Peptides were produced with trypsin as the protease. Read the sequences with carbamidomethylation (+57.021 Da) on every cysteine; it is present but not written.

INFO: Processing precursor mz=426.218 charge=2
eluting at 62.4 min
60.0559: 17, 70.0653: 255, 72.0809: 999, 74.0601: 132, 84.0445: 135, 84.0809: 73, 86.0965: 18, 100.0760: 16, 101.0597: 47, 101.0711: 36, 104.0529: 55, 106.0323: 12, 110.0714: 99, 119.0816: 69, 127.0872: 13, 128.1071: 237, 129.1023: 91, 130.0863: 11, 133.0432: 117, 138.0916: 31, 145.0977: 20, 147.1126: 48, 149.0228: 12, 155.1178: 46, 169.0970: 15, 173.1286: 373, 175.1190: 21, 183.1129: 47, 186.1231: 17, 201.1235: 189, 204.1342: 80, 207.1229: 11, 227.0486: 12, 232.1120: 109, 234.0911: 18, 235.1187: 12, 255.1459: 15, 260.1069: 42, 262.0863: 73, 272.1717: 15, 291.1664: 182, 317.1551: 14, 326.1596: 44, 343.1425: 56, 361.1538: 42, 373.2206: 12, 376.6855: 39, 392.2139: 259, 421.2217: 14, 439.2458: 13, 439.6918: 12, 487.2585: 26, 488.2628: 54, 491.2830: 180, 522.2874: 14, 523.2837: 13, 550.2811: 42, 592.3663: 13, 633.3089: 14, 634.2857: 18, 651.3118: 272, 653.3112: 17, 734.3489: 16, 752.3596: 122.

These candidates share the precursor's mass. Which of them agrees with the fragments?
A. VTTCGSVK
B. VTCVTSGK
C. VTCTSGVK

B, namely VTCVTSGK. In terms of matched b and y ions, the counts are 6 for A, 11 for B and 8 for C.

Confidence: 99%
Fragment matches: 147.11 (y1 +K); 204.13 (y2 +G); 291.17 (y3 +S); 392.21 (y4 +T); 491.28 (y5 +V); 651.31 (y6 +C); 326.16 (y6^2); 752.36 (y7 +T); 376.69 (y7^2); 201.12 (b2 +VT); 361.15 (b3 +C); 129.10 (y1-H2O); 130.09 (y1-NH3); 186.12 (y2-H2O); 634.29 (y6-NH3); 317.16 (y6-H2O^2); 734.35 (y7-H2O); 183.11 (b2-H2O); 343.14 (b3-H2O); 173.13 (a2); 232.11 (int. CV-CO); 234.09 (int. TC-CO); 260.11 (int. CV); 262.09 (int. TC); 72.08 (Imm-V); 74.06 (Imm-T); 84.08 (Imm-K-NH3); 133.04 (Imm-C(cam))